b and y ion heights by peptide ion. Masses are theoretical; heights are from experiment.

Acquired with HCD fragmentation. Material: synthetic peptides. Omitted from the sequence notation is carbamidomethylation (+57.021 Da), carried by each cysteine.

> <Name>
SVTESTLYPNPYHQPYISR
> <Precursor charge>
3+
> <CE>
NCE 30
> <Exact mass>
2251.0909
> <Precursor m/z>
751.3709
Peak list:
175.119		81 y1
187.108		270 b2
288.155		121 b3
417.198		33 b4
450.738		58 y7++
532.270		45 y8++
580.796		240 y9++
635.351		247 y5
637.817		87 y10++
686.344		999 y11++
763.410		150 y6
767.875		556 y12++
824.418		124 y13++
874.941		137 y14++
900.469		233 y7
918.457		421 y15++
982.979		115 y16++
1033.503		208 y17++
1039.497		53 b18++
1160.585		218 y9
1274.628		49 y10
1371.680		336 y11
1534.744		55 y12

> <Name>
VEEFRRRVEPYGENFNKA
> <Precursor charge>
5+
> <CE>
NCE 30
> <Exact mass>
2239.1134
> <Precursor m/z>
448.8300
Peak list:
218.150		212 y2
229.118		53 b2
240.134		102 y4++
297.156		37 y5++
332.193		318 y3
401.219		453 b9+++
433.570		380 b10+++
479.261		368 y4
487.925		273 b11+++
506.932		999 b12+++
536.804		62 b8++
549.946		734 b13+++
587.960		427 b14+++
593.304		116 y5
601.325		165 b9++
649.852		94 b10++
759.894		162 b12++
824.416		75 b13++

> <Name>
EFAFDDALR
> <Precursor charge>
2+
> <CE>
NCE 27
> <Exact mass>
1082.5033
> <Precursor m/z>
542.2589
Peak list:
175.119		117 y1
277.118		244 b2
288.203		104 y2
348.155		78 b3
359.240		110 y3
368.685		186 y6++
404.203		35 y7++
474.267		93 y4
589.294		999 y5
736.362		481 y6
807.400		681 y7

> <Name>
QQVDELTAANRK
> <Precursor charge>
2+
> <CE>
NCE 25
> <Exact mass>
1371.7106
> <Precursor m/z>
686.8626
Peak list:
147.113		95 y1
257.124		531 b2
303.214		59 y2
356.193		207 b3
417.257		150 y3
451.756		217 y8++
471.220		54 b4
488.294		297 y4
509.270		129 y9++
558.804		212 y10++
559.331		519 y5
600.262		56 b5
613.810		455 b11++
622.833		205 y11++
660.379		999 y6
713.346		60 b6
773.463		506 y7
902.505		522 y8
1017.532		714 y9
1116.601		901 y10

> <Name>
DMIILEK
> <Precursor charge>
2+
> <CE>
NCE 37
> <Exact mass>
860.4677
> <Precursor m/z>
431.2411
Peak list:
147.113		820 y1
247.075		597 b2
276.155		858 y2
360.159		76 b3
389.239		999 y3
502.324		600 y4
615.408		344 y5
746.448		6 y6

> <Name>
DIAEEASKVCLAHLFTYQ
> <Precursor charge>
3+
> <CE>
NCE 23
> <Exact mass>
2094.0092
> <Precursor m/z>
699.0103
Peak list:
147.076		999 y1
229.118		284 b2
300.155		126 b3
310.140		160 y2
429.198		67 b4
558.256		71 y4
629.278		75 b6
671.340		76 y5
690.361		120 y11++
712.846		62 b13++
769.388		177 b14++
769.395		177 y13++
833.917		150 y14++
842.922		295 b15++
879.436		46 y7
893.446		576 b16++
898.438		202 y15++
933.956		503 y16++
974.977		667 b17++

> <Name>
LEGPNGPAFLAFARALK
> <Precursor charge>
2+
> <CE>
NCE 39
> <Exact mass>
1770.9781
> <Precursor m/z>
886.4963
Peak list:
147.113		189 y1
243.134		189 b2
260.197		76 y2
300.155		155 b3
331.234		105 y3
487.335		178 y4
518.819		32 y9++
558.372		283 y5
568.273		38 b6
602.864		51 y11++
631.374		59 y12++
705.441		448 y6
776.478		999 y7
889.562		840 y8
1036.630		676 y9
1107.667		282 y10
1204.720		975 y11
1261.742		711 y12
1375.784		262 y13
1472.837		54 y14
1512.796		51 b15
1529.859		104 y15